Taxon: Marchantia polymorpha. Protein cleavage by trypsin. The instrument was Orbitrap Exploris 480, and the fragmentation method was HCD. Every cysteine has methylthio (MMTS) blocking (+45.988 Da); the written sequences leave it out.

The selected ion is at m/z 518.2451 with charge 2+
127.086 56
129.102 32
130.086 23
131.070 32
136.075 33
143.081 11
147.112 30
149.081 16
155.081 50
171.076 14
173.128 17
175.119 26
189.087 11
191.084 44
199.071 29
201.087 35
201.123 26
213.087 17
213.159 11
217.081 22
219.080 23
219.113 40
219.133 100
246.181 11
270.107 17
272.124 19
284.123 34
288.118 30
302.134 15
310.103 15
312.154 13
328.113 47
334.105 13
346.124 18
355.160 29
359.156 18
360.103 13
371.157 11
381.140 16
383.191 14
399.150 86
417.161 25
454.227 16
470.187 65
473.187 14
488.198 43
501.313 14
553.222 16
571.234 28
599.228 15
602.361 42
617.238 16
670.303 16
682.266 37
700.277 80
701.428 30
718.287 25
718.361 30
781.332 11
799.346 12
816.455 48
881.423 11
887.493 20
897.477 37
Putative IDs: {"ESEAAETVIS": 0.99}
Mods: none
Calculated mass: 1034.4768 Da
Mass error: -1.1 ppm
Matched intensity: 43%
Bonds covered: 7 of 9
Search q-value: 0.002
From protein: Uncharacterized protein (AXG93_1823s1020, A0A176VWK6)
Observed mass: 1034.476 Da
Order taken from the database: E1-S2, I9-S10
Peaks accounted for: y2 (219.133) | b2 (217.081) | b3 (346.124) | b4 (417.161) | b5 (488.198) | b6 (617.238) | b7 (718.287) | y2-18 (201.123) | b2-18 (199.071) | b3-18 (328.113) | b4-18 (399.150) | b5-18 (470.187) | b6-18 (599.228) | b7-18 (700.277) | b8-18 (799.346) | a2 (189.087) | internal-SEA-18 (270.107) | internal-EAA (272.124) | internal-AET-18 (284.123) | internal-SEA (288.118) | internal-AET (302.134) | internal-SEAA (359.156)